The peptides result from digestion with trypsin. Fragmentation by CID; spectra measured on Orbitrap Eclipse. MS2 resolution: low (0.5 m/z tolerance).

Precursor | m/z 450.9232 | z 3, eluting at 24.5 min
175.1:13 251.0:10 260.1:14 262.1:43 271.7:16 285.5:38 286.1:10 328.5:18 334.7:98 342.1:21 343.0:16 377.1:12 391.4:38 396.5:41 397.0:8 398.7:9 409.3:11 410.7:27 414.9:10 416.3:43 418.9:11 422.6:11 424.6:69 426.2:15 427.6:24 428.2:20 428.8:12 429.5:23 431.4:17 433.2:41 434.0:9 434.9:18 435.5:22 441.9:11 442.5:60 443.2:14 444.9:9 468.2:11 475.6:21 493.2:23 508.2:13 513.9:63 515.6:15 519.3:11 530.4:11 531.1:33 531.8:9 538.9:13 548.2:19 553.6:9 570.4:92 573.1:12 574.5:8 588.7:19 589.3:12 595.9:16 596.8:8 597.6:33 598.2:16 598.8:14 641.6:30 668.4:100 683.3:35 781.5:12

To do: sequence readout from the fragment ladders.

The precursor, m/z 450.9232 with charge state 3+, has neutral mass 1349.748 Da.

y series from the C-terminal end, starting value H2O + H+ (19.018):
y1 175.1: +156.1 = R
y 416.3: +241.2 = a gap, perhaps L/I + Q
y 531.1: +114.8 = D
y 668.4: +137.3 = H
y 781.5: +113.1 = L/I
Mass difference, last y ion to MH+: 569.3 = a gap, perhaps H + Q, after taking off the terminal +304.21

b series from the N-terminal end, starting value H+ (1.007):
b1 433.2: +432.2 = Q with the terminal +304.21
b2 570.4: +137.2 = H
b3 683.3: +112.9 = L/I

Combined: (+304.21)-QHLHD[gap 241.2]R. These steps give only the mass of each gap. Each L may be isoleucine.

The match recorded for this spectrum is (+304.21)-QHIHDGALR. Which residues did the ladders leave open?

Gap 241.2 -> GAL (241.143)
Total: 1349.749 Da calculated, 1349.748 Da from the precursor.

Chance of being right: 98%
Annotation: y6 at 668.4, y6^2 at 334.7, b2 at 570.4, y4 at 416.3, b1 at 433.2, y7^2 at 391.4, b3 at 683.3, y5 at 531.1, b4^2 at 410.7, y1 at 175.1, y7 at 781.5, b5^2 at 468.2, b1 M+1 at 434.0